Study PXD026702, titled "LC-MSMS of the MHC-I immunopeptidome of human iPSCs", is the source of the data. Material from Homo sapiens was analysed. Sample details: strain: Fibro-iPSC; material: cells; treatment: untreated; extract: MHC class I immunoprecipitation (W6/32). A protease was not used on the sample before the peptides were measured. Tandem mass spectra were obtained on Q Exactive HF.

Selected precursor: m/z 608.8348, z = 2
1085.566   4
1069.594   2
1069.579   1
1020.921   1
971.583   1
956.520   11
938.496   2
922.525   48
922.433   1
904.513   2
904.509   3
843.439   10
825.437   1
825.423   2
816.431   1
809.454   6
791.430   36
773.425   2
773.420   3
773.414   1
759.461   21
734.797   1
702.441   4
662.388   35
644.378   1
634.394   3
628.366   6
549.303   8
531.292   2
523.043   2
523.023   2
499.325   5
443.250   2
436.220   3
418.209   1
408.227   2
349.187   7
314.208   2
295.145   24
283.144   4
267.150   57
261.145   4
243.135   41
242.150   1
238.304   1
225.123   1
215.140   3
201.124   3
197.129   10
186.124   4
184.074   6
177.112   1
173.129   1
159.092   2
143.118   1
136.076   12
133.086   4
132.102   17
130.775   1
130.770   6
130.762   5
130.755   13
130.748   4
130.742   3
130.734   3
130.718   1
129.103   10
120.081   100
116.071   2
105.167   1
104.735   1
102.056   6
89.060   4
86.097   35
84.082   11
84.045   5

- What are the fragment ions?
  132.102	y1
261.145	y2
702.441	y6
759.461	y7
922.525	y8
1069.594	y9
295.145	b2
843.439	b7
956.520	b8
1085.566	b9
243.135	y2-H2O
904.513	y8-H2O
825.423	b7-H2O
267.150	a2
173.129	internal SL-CO
186.124	internal GK
201.124	internal SL
314.208	internal SLL
349.187	internal YGK
436.220	internal YGKS
443.250	internal SLLE
84.045	imm. E-H2O
84.082	imm. K-NH3
86.097	imm. L/I
102.056	imm. E
120.081	imm. F
136.076	imm. Y

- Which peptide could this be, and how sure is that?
  * FFYGKSLLEL (99%)

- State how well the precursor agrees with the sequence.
  Error in ppm: +0.9 (calculated m/z 608.8343).